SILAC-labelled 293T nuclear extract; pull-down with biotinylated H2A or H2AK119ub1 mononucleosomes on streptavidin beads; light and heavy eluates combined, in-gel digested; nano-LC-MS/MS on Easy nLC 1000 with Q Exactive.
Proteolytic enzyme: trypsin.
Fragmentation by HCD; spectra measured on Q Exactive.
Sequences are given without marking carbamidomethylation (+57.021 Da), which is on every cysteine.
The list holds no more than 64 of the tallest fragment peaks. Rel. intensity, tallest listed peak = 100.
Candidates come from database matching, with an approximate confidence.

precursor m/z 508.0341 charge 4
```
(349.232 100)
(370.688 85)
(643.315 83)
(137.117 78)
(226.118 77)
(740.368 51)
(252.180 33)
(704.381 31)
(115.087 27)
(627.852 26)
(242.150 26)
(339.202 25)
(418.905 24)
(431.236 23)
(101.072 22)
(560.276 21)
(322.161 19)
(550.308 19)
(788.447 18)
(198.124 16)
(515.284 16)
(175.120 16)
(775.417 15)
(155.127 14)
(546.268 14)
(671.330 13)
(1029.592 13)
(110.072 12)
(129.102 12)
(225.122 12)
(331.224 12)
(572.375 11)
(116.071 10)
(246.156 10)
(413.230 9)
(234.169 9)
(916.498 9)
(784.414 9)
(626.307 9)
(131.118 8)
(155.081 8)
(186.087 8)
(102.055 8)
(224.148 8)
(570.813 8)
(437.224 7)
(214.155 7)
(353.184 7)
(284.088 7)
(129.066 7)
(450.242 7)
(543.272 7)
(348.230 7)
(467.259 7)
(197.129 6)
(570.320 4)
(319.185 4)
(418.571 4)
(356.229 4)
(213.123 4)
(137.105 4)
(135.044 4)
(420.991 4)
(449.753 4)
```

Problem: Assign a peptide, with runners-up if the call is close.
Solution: LK(+8)GQDPGAPQLQSESK(+8)PPK(+8) - high, 99%

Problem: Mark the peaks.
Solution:
349.232,y3
137.117,y1-H2O
226.118,internal-PGA
252.180,y2
704.381,b7
627.852,y11²⁺
339.202,internal-PQL
418.905,y11³⁺
101.072,immonium Q
550.308,b5
788.447,y7
175.120,y3²⁺
775.417,b8
155.127,y1
1029.592,y9
331.224,y3-H2O
572.375,y5
234.169,y2-H2O
916.498,y8
102.055,immonium E
570.813,y10-NH3²⁺
437.224,internal-K(+8)GQD
450.242,y8-NH3²⁺
467.259,internal-PQLQ
570.320,y10-H2O²⁺
449.753,y8-H2O²⁺

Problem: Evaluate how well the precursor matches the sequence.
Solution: Using the theoretical m/z of 508.0339, one obtains an error of +0.3 ppm.